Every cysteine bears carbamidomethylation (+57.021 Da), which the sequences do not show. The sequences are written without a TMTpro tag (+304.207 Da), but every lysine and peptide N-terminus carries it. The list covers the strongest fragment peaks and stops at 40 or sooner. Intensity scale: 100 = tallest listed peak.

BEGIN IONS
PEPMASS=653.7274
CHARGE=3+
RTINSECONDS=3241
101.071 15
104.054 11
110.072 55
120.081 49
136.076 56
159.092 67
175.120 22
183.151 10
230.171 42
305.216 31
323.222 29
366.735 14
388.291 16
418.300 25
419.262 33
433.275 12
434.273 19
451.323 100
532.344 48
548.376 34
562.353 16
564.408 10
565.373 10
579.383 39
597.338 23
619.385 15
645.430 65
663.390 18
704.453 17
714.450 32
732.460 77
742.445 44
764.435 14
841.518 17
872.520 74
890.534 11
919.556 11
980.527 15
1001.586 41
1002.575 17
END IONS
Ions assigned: 101.071: immonium Q; 136.076: immonium Y; 159.092: immonium W; 305.216: intact tag; 419.262: b_1; 451.323: y_1; 532.344: b_2; 562.353: y_2-NH3; 579.383: y_2; 645.430: b_3; 714.450: b_4-H2O; 732.460: b_4; 742.445: y_3; 841.518: y_4; 1001.586: b_6-H2O; 1002.575: b_6-NH3
Top candidate: NILSWTVVYQK, high, 99%
Mods: only the fixed ones
Molecular formula: C80[13C]14H149N17[15N]4O23
Share of listed intensity explained: 56%
Bond coverage: 8 of 10
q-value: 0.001
Protein: Alpha-galactosidase A (Gla, P51569)
Location: 241-251
Taxon: Mus musculus

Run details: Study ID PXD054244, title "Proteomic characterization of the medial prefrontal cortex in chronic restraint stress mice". Organism of origin: Mus musculus. The sample: material: medial prefrontal cortex. Proteins were proteolysed with trypsin. Tandem mass spectra were obtained on Orbitrap Fusion Lumos.